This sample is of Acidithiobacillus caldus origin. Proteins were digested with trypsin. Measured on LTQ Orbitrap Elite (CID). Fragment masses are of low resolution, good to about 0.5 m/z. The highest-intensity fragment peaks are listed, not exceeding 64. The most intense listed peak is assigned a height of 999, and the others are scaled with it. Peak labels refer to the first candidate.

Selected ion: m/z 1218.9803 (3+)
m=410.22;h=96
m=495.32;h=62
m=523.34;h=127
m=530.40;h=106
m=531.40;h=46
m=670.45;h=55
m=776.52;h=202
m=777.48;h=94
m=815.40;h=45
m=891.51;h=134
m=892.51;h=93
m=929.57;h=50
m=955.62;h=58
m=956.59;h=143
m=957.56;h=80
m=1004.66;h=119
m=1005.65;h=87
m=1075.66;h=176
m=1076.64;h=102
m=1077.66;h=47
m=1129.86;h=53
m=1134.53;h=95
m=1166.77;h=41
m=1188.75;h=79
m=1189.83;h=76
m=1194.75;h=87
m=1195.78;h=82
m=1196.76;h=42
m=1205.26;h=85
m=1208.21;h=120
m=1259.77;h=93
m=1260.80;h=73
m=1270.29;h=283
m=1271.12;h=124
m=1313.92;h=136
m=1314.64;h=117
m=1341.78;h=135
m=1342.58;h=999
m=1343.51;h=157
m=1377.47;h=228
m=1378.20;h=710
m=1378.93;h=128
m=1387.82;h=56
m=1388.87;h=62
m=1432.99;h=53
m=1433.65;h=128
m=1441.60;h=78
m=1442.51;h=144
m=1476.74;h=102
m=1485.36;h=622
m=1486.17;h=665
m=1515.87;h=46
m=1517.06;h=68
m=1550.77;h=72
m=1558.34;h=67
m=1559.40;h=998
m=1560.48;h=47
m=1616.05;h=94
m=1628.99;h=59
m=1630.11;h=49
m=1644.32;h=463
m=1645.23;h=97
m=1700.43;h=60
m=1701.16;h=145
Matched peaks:
* 530.40 = y4
* 776.52 = y6
* 891.51 = y7
* 1004.66 = y8
* 1075.66 = y9
* 1188.75 = y10
* 1259.77 = y11
* 1387.82 = y12
* 1515.87 = y13
* 1628.99 = y14
* 1341.78 = y25++
* 1377.47 = y26++
* 1441.60 = y27++
* 1558.34 = y29++
* 1134.53 = b22++
* 410.22 = b4-NH3
* 523.34 = b5-NH3
* 670.45 = b6-NH3
* 956.59 = b9-NH3
* 531.40 = y4 13C
* 777.48 = y6 13C
* 892.51 = y7 13C
* 957.56 = b9-NH3 13C
* 1005.65 = y8 13C
* 1076.64 = y9 13C
* 1630.11 = y14 13C
ID: QQIGIFSQAGSLPASALEEVIQQALALDMDQVRK (90%)
Chemical formula: C159H264N44O52S; Matched intensity: 26%; Backbone bonds with an ion: 14 of 33